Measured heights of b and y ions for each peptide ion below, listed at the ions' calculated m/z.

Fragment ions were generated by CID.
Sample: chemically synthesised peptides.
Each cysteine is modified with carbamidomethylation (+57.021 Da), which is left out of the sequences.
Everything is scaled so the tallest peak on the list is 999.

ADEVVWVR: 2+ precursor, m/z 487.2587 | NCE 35
559.34: 999 = y4; 460.27: 928 = y3; 514.25: 553 = b5; 415.18: 530 = b4; 658.40: 254 = y5; 274.19: 212 = y2;
787.45: 197 = y6; 316.11: 149 = b3; 799.40: 149 = b7; 700.33: 145 = b6; 187.07: 136 = b2; 394.23: 117 = y6++;
175.12: 103 = y1; 451.74: 19 = y7++; 280.17: 8 = y4++; 902.47: 6 = y7; 329.71: 1 = y5++

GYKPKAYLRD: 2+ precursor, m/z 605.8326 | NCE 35
862.48: 999 = y7; 495.79: 253 = y8++; 539.31: 100 = b9++; 637.33: 97 = y5; 566.29: 74 = y4; 574.33: 54 = b5;
765.43: 45 = y6; 431.74: 42 = y7++; 577.32: 16 = y9++; 808.44: 16 = b7; 349.19: 15 = b3; 403.23: 15 = y3;
446.24: 15 = b4; 990.57: 13 = y8; 645.37: 12 = b6; 921.52: 8 = b8; 383.22: 8 = y6++; 290.15: 6 = y2;
221.09: 3 = b2; 461.26: 2 = b8++; 319.17: 1 = y5++; 1077.62: 1 = b9; 323.19: 1 = b6++

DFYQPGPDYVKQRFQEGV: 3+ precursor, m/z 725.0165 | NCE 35
810.41: 999 = y14++; 955.97: 139 = y16++; 874.44: 82 = y15++; 426.17: 54 = b3; 554.22: 48 = b4; 761.89: 30 = y13++;
263.10: 23 = b2; 708.30: 19 = b6; 935.45: 7 = b15++; 1028.48: 6 = b17++; 651.28: 6 = b5; 733.38: 5 = y12++;
684.85: 5 = y11++; 627.34: 5 = y10++; 863.44: 4 = y7; 1029.51: 4 = y17++; 496.27: 3 = y8++; 579.28: 3 = y5;
545.80: 3 = y9++; 871.42: 3 = b14++; 991.53: 3 = y8; 999.97: 2 = b16++; 432.21: 2 = y4; 432.22: 2 = y7++;
797.89: 2 = b13++; 920.38: 2 = b8; 368.19: 1 = y6++; 805.35: 1 = b7; 1090.60: 1 = y9; 1253.66: 1 = y10;
304.15: 1 = y3; 1182.51: 1 = b10; 1083.44: 1 = b9; 1310.61: 1 = b11; 1368.69: 1 = y11; 1522.76: 1 = y13

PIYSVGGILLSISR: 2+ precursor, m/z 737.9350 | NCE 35
915.56: 999 = y9; 462.27: 310 = y4; 1264.73: 290 = y12; 688.44: 273 = y6; 858.54: 238 = y8; 1101.66: 234 = y11;
1014.63: 221 = y10; 575.35: 180 = y5; 1013.60: 135 = b10; 900.52: 114 = b9; 787.43: 108 = b8; 374.21: 98 = b3;
461.24: 86 = b4; 560.31: 75 = b5; 689.41: 74 = y13++; 375.24: 72 = y3; 801.52: 68 = y7; 632.87: 54 = y12++;
617.33: 49 = b6; 1100.64: 41 = b11; 674.35: 33 = b7; 262.15: 31 = y2; 211.14: 21 = b2; 1300.75: 14 = b13;
1377.81: 7 = y13; 507.82: 6 = y10++; 1213.72: 4 = b12; 551.33: 3 = y11++; 458.28: 1 = y9++

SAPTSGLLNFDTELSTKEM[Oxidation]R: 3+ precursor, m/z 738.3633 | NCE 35
680.34: 999 = y5; 1028.01: 671 = y18++; 885.44: 422 = y15++; 928.96: 356 = y16++; 800.39: 296 = y13++; 979.48: 188 = y17++;
856.93: 54 = y14++; 614.31: 50 = b7; 727.40: 48 = b8; 444.21: 33 = b5; 613.29: 29 = y10++; 946.47: 28 = b18++;
880.46: 25 = y7; 579.29: 23 = y4; 322.15: 23 = y2; 555.78: 22 = y9++; 440.73: 21 = y7++; 767.37: 20 = y6;
841.44: 18 = b9; 1063.53: 18 = y19++; 881.95: 17 = b17++; 357.18: 17 = b4; 501.23: 16 = b6; 743.85: 16 = y12++;
1009.50: 14 = y8; 1103.54: 13 = b11; 451.20: 12 = y3; 1110.55: 10 = y9; 988.51: 10 = b10; 384.19: 9 = y6++;
256.13: 7 = b3; 505.25: 6 = y8++; 1225.57: 4 = y10; 226.10: 4 = y3++; 290.15: 2 = y4++; 1446.71: 2 = b14;
1204.58: 2 = b12; 1333.63: 1 = b13

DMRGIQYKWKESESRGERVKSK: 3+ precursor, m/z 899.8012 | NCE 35
1148.11: 999 = y19++; 523.81: 765 = y9++; 864.40: 528 = b7; 631.84: 502 = y11++; 1041.00: 422 = b17++; 460.20: 358 = b4;
1435.72: 343 = b11; 826.40: 321 = b13++; 617.41: 312 = y5; 803.47: 299 = y7; 947.97: 293 = b15++; 746.45: 267 = y6;
1651.79: 239 = b13; 869.91: 237 = b14++; 992.50: 219 = b8; 853.45: 217 = y14++; 701.34: 178 = b6; 999.03: 174 = y16++;
1119.60: 166 = y18++; 1063.06: 150 = y17++; 760.41: 128 = y13++; 1046.61: 110 = y9; 696.37: 103 = y12++; 589.79: 95 = b9++;
403.18: 89 = b3; 1119.05: 86 = b18++; 959.57: 82 = y8; 1306.67: 80 = b10; 1276.15: 76 = b21++; 1178.58: 70 = b9;
1168.58: 66 = b19++; 1226.16: 53 = y20++; 761.88: 52 = b12++; 588.33: 50 = y10++; 718.36: 47 = b11++; 653.84: 47 = b10++;
432.71: 42 = b7++; 573.28: 40 = b5; 461.31: 39 = y4; 1262.68: 36 = y11; 1175.65: 35 = y10; 480.29: 31 = y8++;
1522.75: 26 = b12; 1738.82: 18 = b14; 402.24: 17 = y7++; 1519.82: 16 = y13; 362.24: 16 = y3; 496.75: 12 = b8++;
1705.90: 11 = y14; 309.21: 7 = y5++; 1391.72: 6 = y12

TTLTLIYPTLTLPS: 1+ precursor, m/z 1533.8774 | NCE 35
1331.78: 999 = y12; 1117.65: 590 = y10; 1428.83: 565 = b13; 1218.70: 448 = y11; 891.48: 265 = y8; 728.42: 239 = y7;
1004.57: 165 = y9; 806.47: 116 = b7; 903.52: 72 = b8; 643.40: 50 = b6; 631.37: 37 = y6; 530.32: 13 = y5;
1432.83: 5 = y13